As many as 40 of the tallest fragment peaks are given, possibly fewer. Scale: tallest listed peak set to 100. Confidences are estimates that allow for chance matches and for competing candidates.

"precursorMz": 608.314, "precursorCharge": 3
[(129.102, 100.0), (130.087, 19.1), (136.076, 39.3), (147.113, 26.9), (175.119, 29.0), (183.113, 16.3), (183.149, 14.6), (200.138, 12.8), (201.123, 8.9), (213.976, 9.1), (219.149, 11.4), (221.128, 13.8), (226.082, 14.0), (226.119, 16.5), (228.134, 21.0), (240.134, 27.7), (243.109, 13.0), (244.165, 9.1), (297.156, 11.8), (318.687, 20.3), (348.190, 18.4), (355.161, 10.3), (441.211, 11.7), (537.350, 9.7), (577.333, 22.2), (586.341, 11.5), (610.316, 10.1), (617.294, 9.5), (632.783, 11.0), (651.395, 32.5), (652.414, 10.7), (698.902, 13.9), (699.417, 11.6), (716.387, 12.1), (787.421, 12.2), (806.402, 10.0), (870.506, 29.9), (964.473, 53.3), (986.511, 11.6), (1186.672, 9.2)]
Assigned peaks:
mz,ion
147.113,y1
348.190,y3
610.316,y5
964.473,y8
228.134,b2
129.102,y1-H2O
130.087,y1-NH3
200.138,a2
355.161,int(PQE)
617.294,int(PQEYV)
136.076,immonium Y
Assignment: INQFVEKPQEYVSNK
Match confidence: strong, 90%
Calculated monoisotopic mass: 1821.9261 Da | Explained intensity: 42% | Cleavages seen: 5 of 14 | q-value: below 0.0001 | Protein's organism: Dreissena polymorpha

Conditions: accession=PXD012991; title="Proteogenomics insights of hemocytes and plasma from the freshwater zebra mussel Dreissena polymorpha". This one is from Dreissena polymorpha. The protease here was trypsin. Measured on Q Exactive.